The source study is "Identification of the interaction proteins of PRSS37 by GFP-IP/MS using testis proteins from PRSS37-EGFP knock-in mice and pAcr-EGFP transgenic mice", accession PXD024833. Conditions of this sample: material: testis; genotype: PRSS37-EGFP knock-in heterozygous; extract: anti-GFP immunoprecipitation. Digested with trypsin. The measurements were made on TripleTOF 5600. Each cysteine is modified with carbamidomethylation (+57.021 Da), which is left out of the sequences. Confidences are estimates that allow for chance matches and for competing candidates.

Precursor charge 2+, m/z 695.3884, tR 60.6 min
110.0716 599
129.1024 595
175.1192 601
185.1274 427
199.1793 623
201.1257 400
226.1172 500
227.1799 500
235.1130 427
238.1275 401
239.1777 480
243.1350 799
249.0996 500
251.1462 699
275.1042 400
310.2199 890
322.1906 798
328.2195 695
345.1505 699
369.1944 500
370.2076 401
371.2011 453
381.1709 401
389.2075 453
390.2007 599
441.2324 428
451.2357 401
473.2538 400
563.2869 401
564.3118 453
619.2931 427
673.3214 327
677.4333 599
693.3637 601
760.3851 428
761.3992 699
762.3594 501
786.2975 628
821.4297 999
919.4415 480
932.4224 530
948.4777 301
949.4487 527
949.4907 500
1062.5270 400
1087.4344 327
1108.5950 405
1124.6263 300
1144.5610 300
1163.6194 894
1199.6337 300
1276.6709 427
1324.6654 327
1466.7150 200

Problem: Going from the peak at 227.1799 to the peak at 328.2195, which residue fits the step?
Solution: Subtraction gives 101.0396, which matches the residue mass of threonine (T) (101.0477).

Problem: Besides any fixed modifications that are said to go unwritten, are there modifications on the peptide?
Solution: No, none to report.

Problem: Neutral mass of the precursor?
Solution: 1388.762 Da = 2 × (m/z − 1.00728).

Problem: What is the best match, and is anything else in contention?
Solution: LLTLQQELEFR, probability 99%

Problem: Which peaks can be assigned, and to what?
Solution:
- y1, 175.1192
- y2, 322.1906
- y3, 451.2357
- y4, 564.3118
- y5, 693.3637
- y6, 821.4297
- y7, 949.4907
- y9, 1163.6194
- y10, 1276.6709
- b2, 227.1799
- b3, 328.2195
- b3-H2O, 310.2199
- a2, 199.1793

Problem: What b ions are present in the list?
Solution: b2 and b3.

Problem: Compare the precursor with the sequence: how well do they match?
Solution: The computed m/z is 695.3905; the error is therefore -3.0 ppm.

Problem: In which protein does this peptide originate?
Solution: Polyamine-modulated factor 1-binding protein 1 (Pmfbp1, Q9WVQ0), residues 104 to 114.

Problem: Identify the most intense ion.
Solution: For m/z 821.4297, the assignment is y6: the last 6 residues (QELEFR), charge 1+.